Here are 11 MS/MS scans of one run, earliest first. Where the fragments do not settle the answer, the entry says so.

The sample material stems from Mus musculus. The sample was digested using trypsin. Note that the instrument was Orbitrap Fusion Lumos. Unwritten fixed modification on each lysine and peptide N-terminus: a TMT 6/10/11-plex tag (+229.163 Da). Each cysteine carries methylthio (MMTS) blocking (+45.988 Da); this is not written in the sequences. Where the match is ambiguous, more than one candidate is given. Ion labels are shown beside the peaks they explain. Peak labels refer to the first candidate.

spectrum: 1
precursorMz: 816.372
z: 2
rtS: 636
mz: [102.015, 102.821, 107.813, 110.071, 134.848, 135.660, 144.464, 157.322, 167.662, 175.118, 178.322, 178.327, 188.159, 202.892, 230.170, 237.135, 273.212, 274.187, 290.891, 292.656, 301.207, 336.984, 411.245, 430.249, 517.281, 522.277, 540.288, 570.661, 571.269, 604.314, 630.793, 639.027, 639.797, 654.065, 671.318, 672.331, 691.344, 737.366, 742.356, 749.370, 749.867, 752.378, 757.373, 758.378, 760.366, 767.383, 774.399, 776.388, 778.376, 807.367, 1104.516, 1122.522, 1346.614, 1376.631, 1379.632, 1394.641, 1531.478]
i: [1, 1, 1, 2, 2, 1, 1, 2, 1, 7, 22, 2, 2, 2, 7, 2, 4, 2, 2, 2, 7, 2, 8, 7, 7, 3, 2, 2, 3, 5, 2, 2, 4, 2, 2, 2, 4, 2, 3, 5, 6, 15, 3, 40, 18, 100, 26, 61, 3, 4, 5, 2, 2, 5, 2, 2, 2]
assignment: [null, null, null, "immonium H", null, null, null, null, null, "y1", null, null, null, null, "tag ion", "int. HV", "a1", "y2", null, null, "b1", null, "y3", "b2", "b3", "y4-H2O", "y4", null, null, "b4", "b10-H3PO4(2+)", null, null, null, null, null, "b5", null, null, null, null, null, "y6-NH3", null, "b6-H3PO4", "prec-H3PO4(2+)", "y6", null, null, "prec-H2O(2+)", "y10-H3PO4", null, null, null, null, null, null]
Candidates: {"AESSSS(+79.97)PHEHVR": "98%"}
Molecular formula: C61[13C]4H104N20[15N]O26P | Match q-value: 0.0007

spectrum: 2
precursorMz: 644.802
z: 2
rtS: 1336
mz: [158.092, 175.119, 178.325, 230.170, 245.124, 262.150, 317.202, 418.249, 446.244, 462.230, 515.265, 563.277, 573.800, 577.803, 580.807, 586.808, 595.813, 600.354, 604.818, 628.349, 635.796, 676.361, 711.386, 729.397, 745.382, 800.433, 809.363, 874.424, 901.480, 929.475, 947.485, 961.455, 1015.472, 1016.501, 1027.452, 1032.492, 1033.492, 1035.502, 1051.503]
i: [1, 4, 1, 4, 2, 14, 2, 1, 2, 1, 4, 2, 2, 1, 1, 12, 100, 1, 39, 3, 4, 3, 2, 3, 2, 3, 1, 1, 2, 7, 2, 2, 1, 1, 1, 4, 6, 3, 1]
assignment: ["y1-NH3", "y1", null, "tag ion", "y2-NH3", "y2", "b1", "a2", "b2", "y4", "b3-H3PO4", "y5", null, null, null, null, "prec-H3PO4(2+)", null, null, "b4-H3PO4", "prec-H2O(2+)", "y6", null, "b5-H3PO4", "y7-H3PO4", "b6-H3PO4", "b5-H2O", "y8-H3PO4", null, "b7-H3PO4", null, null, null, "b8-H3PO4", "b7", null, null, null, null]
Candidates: {"SES(+79.97)LTAESR": "99%"}
Molecular formula: C46[13C]4H87N13[15N]O23P

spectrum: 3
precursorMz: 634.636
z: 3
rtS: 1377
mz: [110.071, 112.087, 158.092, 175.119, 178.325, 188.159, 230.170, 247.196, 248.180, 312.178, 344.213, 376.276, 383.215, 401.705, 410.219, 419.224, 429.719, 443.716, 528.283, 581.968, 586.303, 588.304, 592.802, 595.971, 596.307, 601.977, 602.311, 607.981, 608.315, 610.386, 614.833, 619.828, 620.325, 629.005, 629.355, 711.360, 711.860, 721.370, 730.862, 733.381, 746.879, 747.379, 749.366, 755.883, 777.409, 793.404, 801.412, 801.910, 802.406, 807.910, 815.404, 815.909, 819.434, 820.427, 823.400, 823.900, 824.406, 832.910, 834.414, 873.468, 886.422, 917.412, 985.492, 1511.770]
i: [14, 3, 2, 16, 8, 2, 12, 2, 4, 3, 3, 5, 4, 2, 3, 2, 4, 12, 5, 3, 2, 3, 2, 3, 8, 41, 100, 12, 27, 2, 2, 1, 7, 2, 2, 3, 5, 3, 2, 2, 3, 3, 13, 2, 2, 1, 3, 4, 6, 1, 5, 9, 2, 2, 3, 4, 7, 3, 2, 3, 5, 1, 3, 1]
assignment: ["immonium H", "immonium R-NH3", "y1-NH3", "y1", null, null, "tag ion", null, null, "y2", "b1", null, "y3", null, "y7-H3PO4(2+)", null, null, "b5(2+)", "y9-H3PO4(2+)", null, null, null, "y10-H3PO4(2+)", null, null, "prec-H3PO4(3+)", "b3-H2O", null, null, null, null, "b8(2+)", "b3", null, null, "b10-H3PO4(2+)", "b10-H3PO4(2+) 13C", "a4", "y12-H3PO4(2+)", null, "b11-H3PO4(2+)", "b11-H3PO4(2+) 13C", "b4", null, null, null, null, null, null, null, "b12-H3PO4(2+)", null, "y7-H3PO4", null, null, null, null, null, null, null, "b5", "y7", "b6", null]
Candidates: {"NFEEHVPRNS(+79.97)AHR": "99%"}
Molecular formula: C75[13C]4H122N26[15N]O26P | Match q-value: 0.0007

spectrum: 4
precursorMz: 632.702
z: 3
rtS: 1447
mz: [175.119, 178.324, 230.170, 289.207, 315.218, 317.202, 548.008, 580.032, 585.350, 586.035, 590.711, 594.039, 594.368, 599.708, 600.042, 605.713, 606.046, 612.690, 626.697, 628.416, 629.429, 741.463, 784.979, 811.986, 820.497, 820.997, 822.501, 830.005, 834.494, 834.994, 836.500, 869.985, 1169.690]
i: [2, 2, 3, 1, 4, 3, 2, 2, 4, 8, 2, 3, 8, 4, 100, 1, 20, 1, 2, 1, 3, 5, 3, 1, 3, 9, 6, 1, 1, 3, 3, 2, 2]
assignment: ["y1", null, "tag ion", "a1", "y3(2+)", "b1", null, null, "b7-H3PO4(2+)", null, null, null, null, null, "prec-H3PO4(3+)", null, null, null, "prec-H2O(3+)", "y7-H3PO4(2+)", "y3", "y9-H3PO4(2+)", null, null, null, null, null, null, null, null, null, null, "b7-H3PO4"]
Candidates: {"SPETVKS(+79.97)PKR": "80%", "SPET(+79.97)VKSPKR": "10%"}
The doubt is over which residue is modified.

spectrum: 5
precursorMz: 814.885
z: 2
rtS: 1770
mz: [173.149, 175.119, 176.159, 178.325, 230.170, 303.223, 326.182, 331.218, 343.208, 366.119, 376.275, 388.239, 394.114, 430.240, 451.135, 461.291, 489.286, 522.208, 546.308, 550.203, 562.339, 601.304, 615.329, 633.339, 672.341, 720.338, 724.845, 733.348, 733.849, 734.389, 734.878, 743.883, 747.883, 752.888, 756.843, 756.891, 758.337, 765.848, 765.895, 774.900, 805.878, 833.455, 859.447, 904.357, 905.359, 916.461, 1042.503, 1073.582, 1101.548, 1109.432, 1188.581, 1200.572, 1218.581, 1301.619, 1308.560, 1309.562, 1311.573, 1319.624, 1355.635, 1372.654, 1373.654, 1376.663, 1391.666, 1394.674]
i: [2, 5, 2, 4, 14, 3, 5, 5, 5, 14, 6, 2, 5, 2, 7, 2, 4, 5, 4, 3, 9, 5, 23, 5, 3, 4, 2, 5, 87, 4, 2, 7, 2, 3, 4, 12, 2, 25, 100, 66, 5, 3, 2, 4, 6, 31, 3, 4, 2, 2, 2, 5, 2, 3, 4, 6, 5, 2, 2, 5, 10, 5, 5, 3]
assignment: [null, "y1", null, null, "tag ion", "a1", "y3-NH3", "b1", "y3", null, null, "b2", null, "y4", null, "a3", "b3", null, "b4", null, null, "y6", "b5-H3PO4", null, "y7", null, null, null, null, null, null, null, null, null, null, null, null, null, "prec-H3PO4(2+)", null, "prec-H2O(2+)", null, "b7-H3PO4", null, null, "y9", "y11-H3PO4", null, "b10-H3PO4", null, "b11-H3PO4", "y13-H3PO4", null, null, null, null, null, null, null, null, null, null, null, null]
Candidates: {"TGTGS(+79.97)PFAGNSPAR": "99%"}
Molecular formula: C63[13C]4H107N19[15N]O25P | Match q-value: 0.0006

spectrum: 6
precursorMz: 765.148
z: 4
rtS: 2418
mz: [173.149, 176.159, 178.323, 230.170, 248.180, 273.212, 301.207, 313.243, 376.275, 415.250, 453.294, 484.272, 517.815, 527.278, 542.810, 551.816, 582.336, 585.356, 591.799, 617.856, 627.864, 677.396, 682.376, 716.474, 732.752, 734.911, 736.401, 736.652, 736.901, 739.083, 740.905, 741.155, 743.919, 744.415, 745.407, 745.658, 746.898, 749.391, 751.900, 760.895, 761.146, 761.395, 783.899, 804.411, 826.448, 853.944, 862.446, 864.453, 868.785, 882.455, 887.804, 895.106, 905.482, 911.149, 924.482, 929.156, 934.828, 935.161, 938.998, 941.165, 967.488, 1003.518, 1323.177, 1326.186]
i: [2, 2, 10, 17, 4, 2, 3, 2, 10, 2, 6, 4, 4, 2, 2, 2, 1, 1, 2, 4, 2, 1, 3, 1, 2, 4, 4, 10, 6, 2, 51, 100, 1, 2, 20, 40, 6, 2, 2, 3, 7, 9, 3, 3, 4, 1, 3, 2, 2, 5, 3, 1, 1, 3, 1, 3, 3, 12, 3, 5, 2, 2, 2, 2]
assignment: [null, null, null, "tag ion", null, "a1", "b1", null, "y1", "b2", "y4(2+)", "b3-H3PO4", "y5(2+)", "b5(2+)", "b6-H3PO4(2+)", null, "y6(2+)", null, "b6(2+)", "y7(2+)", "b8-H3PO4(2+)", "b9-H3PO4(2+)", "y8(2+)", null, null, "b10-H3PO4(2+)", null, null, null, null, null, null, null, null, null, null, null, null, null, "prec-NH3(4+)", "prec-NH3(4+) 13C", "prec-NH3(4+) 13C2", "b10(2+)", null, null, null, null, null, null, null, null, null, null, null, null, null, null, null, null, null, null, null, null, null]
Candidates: {"ANS(+79.97)NKELGVDQEAEEGKDK": "90%"}
Molecular formula: C115[13C]16H218N29[15N]4O47P | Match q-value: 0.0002

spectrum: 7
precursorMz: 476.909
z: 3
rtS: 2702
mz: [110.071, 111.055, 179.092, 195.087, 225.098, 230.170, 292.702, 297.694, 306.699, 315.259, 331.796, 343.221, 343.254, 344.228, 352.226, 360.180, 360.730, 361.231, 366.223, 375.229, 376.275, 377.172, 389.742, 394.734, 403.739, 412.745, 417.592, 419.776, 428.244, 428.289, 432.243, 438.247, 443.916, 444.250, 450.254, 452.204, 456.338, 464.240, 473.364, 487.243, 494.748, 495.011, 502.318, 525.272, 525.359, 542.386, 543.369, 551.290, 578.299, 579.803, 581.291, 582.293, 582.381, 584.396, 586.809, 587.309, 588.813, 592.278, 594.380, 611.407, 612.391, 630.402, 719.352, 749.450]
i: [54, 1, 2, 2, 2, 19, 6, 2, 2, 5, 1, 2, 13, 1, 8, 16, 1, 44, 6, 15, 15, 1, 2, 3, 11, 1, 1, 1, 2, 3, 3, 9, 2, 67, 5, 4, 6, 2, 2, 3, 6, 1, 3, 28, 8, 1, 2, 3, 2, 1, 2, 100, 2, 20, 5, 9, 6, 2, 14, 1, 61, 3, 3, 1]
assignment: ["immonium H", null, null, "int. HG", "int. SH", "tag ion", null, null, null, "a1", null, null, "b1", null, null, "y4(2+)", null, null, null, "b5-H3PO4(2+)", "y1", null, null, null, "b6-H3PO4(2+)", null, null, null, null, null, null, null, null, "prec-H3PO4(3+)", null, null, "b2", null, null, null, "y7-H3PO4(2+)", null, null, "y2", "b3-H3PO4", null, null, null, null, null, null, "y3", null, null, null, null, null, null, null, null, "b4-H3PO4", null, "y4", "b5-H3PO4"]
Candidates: {"IIS(+79.97)SHGCK": "50%", "IISS(+79.97)HGCK": "50%"}
The doubt is over which residue is modified.

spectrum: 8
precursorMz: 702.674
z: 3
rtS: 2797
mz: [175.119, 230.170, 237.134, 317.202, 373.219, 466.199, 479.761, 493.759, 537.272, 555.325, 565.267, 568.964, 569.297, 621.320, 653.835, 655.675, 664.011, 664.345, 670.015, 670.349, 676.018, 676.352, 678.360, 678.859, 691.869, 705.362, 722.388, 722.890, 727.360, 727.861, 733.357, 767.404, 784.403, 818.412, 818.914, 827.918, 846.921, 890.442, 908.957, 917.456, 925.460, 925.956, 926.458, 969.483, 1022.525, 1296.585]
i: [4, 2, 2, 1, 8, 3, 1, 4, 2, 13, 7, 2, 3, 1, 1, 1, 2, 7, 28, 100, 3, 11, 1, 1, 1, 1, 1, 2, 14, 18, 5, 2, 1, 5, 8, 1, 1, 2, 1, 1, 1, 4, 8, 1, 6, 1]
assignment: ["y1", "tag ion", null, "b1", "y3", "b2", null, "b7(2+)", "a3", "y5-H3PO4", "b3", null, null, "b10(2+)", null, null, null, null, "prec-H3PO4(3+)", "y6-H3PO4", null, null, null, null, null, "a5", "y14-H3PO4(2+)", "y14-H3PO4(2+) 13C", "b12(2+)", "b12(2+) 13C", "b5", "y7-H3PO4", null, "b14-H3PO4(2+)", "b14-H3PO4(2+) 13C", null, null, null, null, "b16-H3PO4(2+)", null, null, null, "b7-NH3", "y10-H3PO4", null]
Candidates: {"SCVPAPRPSAPDLS(+79.97)PTR": "99%"}
Molecular formula: C83[13C]4H146N24[15N]O29PS2

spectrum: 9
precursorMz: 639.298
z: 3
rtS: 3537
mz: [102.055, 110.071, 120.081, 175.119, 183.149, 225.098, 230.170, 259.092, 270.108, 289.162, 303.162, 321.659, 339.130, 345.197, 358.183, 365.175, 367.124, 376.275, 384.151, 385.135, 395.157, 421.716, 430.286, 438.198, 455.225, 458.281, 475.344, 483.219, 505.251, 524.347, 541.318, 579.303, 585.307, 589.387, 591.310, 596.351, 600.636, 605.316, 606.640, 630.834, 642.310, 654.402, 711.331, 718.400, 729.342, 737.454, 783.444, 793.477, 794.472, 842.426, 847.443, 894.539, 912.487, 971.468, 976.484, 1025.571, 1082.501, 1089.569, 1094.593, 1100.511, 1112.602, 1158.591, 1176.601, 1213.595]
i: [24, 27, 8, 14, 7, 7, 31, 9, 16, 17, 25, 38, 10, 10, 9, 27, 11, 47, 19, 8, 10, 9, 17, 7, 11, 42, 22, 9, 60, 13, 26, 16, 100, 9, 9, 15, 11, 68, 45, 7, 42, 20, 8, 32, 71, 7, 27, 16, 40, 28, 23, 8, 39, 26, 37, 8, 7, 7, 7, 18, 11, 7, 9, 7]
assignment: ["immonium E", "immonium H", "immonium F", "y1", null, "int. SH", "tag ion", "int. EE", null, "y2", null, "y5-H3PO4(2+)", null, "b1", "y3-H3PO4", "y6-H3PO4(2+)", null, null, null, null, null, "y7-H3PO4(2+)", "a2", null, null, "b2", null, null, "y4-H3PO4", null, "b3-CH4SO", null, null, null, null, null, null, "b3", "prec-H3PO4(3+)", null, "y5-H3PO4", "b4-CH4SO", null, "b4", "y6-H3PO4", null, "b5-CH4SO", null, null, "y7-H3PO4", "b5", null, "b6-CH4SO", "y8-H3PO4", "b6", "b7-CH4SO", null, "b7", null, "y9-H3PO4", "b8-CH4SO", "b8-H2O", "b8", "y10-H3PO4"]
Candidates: {"DIM(+15.99)IEELSHFS(+79.97)NR": "99%"}
Molecular formula: C76[13C]4H128N20[15N]O29PS | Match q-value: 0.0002

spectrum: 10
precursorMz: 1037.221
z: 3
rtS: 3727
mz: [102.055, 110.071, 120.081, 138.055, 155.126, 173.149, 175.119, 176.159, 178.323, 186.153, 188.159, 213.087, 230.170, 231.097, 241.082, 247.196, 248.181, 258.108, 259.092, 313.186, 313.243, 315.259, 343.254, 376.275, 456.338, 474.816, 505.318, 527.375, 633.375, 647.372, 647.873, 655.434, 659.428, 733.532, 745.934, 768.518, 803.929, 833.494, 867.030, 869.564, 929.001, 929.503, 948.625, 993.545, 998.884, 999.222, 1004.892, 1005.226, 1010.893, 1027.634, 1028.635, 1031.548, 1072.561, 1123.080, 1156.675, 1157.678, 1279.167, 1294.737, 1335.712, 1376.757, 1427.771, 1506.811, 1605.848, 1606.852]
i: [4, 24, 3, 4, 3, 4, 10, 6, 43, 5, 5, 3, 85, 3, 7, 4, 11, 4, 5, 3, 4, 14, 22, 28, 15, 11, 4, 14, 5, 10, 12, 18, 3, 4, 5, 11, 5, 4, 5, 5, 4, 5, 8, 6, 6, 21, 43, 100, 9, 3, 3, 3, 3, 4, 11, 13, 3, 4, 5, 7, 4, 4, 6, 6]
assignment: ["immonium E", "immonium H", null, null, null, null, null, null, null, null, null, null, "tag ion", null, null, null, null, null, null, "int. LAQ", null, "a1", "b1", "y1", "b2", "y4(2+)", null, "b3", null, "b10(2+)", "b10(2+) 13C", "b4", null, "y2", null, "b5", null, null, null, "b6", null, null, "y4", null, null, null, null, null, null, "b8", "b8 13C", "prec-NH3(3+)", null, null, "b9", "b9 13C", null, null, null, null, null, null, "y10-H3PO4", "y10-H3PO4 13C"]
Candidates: {"ILAQITGTEHLTES(+79.97)ENDNTKK": "70%", "ILAQITGTEHLT(+79.97)ESENDNTKK": "30%"}
The doubt is over which residue is modified.

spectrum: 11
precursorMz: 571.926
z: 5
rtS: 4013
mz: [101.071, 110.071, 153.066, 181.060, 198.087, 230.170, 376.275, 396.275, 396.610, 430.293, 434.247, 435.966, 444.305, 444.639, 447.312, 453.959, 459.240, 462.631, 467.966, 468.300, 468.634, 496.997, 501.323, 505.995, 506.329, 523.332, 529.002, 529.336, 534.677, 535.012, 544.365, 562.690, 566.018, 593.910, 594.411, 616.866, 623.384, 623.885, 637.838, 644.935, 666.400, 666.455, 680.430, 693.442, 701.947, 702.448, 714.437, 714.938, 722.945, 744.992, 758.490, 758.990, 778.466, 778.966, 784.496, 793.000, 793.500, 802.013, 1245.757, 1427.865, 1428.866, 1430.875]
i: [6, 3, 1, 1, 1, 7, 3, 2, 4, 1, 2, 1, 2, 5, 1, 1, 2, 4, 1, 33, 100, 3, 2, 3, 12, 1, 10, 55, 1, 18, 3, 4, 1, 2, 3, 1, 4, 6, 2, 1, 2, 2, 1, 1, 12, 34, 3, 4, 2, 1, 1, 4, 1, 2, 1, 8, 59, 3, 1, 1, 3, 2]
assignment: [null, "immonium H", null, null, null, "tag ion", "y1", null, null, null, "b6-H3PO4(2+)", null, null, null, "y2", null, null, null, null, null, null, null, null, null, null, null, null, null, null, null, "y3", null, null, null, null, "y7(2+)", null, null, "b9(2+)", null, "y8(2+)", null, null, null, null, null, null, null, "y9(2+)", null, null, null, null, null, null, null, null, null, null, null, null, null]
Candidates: {"DSRPLS(+79.97)PVLHLVKDESPAK": "80%", "DS(+79.97)RPLSPVLHLVKDESPAK": "10%"}
The doubt is over which residue is modified.